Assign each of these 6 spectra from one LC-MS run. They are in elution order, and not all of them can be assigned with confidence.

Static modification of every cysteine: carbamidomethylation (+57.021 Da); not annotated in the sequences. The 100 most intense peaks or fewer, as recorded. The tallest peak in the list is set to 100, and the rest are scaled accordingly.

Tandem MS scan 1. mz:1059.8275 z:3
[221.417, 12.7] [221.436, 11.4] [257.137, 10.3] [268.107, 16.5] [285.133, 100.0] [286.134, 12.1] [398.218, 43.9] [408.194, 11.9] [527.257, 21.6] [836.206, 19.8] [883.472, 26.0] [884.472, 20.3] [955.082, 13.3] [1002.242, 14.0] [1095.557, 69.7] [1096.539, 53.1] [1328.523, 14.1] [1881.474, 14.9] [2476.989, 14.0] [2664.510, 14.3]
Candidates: {"FHLEPM[Oxidation]ETPVCHMAVVADPDGNSVTIHR picked at isotope +2": "doubtful", "FHLEPMETPVCHM[Oxidation]AVVADPDGNSVTIHR picked at isotope +2": "doubtful"}
Marked peaks, taking the likeliest candidate: 285.133: b2; 1095.557: y10; 398.218: b3; 883.472: y8; 527.257: b4; 884.472: y8 isotope; 286.134: b2 isotope; 257.137: a2

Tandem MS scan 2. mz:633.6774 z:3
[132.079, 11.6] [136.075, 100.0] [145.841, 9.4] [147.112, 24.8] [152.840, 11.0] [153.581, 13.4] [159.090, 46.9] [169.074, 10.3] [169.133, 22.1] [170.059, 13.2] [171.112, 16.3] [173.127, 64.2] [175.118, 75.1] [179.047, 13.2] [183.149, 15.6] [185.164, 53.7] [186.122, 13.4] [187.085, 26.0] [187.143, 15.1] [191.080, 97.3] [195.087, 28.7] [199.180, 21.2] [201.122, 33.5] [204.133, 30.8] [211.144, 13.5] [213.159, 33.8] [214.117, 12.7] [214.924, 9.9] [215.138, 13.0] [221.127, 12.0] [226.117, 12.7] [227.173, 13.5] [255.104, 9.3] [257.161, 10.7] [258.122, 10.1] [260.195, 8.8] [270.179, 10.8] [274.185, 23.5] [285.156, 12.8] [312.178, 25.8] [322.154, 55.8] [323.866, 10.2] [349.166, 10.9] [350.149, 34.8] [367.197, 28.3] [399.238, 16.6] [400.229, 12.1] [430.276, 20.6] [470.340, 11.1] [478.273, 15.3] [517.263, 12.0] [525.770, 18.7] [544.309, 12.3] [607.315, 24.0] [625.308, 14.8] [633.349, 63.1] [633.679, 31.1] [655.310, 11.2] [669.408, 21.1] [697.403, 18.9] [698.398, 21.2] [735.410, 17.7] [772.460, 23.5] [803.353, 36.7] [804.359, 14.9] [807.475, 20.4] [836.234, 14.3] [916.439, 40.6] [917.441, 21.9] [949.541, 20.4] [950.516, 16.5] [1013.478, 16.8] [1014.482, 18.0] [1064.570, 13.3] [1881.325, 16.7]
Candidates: {"RIEQAVHDTLKEFGVR picked at isotope +1": "confident"}
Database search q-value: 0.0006; Protein: 3-oxoacyl-[acyl-carrier-protein] synthase 3 (fabH, A0A0K2G958); Taxon: Nitrospira moscoviensis; Residues whose order the peaks leave open: R1-E3, Q4-V6, F13-G14
Marked peaks: 175.118: y1; 607.315: y5; 274.185: y2; 949.541: y8; 697.403: b6; 525.770: b9(2+); 735.410: y6; 399.238: b3; 478.273: y4; 1064.570: y9; 517.263: b9-NH3(2+); 257.161: y2-NH3

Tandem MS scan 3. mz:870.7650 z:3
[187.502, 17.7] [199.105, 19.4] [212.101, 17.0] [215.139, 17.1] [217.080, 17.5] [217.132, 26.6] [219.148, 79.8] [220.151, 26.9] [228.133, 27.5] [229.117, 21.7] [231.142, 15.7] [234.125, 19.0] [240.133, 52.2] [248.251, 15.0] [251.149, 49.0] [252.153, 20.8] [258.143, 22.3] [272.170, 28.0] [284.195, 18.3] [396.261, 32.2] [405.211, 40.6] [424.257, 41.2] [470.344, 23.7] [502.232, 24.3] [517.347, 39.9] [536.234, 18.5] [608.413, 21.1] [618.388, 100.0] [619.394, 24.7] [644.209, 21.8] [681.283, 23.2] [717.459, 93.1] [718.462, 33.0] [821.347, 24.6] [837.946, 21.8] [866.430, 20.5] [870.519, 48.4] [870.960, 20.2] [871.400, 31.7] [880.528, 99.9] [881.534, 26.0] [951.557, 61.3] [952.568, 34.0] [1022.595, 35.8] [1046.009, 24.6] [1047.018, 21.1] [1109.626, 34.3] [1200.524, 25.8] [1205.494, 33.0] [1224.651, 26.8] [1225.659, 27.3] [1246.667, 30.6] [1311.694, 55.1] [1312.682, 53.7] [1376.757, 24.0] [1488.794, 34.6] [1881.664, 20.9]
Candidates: {"EKFNPFGYTDVSDSAAYVTTLRK picked at isotope +1": "fairly confident", "EKFN[Deamidated]PFGYTDVSDSAAYVTTLRK": "doubtful"}
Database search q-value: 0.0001; Protein: Uncharacterized protein (NITMOv2_0502, A0A0K2G7L3); Taxon: Nitrospira moscoviensis; Residues whose order the peaks leave open: E1-K2, P5-V11, T20-K23
Marked peaks, taking the likeliest candidate: 618.388: y5; 880.528: y7; 717.459: y6; 951.557: y8; 1311.694: y12; 240.133: b2-H2O; 405.211: b3; 517.347: y4; 1022.595: y9; 1109.626: y10; 952.568: y8 isotope; 718.462: y6 isotope; 1225.659: y11 isotope; 1224.651: y11; 881.534: y7 isotope; 619.394: y5 isotope; 1046.009: y19(2+); 821.347: b15-NH3(2+); 502.232: b4-NH3; 681.283: int PFGYTD; 258.143: b2; 217.080: int TD; 215.139: int TL; 212.101: int NP

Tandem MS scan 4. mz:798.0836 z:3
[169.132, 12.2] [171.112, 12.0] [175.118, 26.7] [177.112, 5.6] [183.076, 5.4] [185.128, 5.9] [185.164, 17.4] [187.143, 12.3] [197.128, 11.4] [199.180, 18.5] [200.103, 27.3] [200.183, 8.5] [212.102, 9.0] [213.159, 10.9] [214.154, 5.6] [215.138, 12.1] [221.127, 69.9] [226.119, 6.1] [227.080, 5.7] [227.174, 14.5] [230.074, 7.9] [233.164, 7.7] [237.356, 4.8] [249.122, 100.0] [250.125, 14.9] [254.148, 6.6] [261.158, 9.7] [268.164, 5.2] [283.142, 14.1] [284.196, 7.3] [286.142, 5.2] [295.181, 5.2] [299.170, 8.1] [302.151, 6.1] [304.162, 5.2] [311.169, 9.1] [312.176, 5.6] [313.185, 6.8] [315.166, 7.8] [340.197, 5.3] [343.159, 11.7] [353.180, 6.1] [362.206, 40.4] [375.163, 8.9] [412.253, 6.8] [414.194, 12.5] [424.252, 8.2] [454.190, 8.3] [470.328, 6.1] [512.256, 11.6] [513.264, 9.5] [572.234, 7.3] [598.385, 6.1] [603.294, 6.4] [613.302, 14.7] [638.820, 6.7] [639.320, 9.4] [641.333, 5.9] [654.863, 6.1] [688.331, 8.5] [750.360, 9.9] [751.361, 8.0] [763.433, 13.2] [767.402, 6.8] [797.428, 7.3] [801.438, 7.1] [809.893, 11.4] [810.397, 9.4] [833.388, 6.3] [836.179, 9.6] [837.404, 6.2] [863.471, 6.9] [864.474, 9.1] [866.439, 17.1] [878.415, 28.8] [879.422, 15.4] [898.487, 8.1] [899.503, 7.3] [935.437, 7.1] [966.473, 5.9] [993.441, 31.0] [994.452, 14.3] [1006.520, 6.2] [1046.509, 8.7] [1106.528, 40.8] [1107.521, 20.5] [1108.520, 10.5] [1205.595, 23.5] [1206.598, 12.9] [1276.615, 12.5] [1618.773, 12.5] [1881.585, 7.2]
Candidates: {"TFLVAQIGGDLAVIDQHTAHER picked at isotope +1": "fairly confident"}
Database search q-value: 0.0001; Protein: DNA mismatch repair protein MutL (mutL, A0A0K2GGW3); Taxon: Nitrospira moscoviensis; Residues whose order the peaks leave open: T1-F2, V4-Q6, G8-L11, A19-H20
Marked peaks: 249.122: b2; 221.127: a2; 1106.528: y9; 362.206: b3; 993.441: y8; 878.415: y7; 200.103: int AQ; 175.118: y1; 1205.595: y10; 1107.521: y9 isotope; 185.164: int LV-CO; 866.439: y16(2+); 879.422: y7 isotope; 250.125: b2 isotope; 613.302: y5; 994.452: y8 isotope; 1206.598: y10 isotope; 1618.773: y15; 1276.615: y11; 171.112: int VA; 343.159: int IGGD; 512.256: y4; 809.893: y15(2+); 213.159: int LV; 1108.520: y9 2nd isotope; 750.360: y6; 261.158: int FL; 513.264: y4 isotope; 639.320: y11(2+) isotope; 810.397: y15(2+) isotope; 299.170: int VAQ; 751.361: y6 isotope; 230.074: int GGD; 233.164: int FL-CO; 284.196: int LVA; 412.253: int LVAQ; 313.185: int AQI; 638.820: y11(2+); 603.294: y10(2+); 1006.520: y19-H2O(2+); 185.128: int LA; 304.162: y2

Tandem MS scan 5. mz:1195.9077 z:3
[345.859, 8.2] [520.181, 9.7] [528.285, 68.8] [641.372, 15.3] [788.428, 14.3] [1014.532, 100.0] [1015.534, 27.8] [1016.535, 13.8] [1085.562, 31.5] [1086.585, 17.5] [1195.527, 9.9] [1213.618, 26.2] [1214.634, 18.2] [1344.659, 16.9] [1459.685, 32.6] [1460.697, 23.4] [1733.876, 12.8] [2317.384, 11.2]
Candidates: {"LGKPGCGVNTLTEEANEQGAVDMGAAPEFLPGQAR picked at isotope +1": "tentative"}
Marked peaks: 1014.532: y9; 528.285: y5; 1459.685: y14; 1085.562: y10; 1015.534: y9 isotope; 1213.618: y12; 1460.697: y14 isotope; 1344.659: y13; 641.372: y6; 788.428: y7; 1016.535: y9 2nd isotope

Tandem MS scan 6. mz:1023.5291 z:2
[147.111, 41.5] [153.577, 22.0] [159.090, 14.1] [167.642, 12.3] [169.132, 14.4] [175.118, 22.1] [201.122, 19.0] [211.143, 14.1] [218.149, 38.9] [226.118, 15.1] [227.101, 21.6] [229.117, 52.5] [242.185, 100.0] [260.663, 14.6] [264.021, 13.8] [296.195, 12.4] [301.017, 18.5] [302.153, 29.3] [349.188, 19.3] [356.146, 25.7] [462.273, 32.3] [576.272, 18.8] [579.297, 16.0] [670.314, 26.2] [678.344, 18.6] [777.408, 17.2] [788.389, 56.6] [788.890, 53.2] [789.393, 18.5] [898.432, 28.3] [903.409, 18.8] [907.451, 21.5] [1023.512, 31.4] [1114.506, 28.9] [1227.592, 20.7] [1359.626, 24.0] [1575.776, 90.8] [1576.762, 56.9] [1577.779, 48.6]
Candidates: {"LDLKPEEWKEVTDLMAK picked at isotope +1": "confident"}
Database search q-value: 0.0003; Protein: Uncharacterized protein (NITMOv2_0040, A0A0K2G6L0); Taxon: Nitrospira moscoviensis; Residues whose order the peaks leave open: L1-D2, L3-K4, P5-E10, T12-D13
Marked peaks: 242.185: int LK; 1575.776: y13; 788.389: y13(2+); 788.890: y13(2+) isotope; 229.117: b2; 147.111: y1; 218.149: y2; 462.273: y4; 670.314: int PEEWK; 227.101: int PE; 349.188: y3; 201.122: a2; 678.344: y6; 789.393: y13(2+) 2nd isotope; 777.408: y7; 159.090: immonium W

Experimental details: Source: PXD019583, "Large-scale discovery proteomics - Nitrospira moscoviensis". Species of origin: Nitrospira moscoviensis. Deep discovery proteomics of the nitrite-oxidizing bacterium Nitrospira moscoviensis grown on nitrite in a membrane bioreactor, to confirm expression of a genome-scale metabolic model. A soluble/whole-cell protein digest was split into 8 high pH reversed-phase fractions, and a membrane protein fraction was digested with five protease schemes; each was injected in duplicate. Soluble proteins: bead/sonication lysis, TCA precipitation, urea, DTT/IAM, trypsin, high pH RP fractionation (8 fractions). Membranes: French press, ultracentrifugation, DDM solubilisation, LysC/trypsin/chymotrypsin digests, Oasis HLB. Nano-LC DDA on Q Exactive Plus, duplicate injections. Recorded for this sample: run type: fraction series; strain: M-1; genome: NZ_CP011801.1; material: cells; medium: NOB mineral salts medium with nitrite; setting: membrane bioreactor, steady state; extract: soluble protein fraction, high pH reversed-phase fractionated; fraction: high pH fraction 6. For digestion, trypsin was used.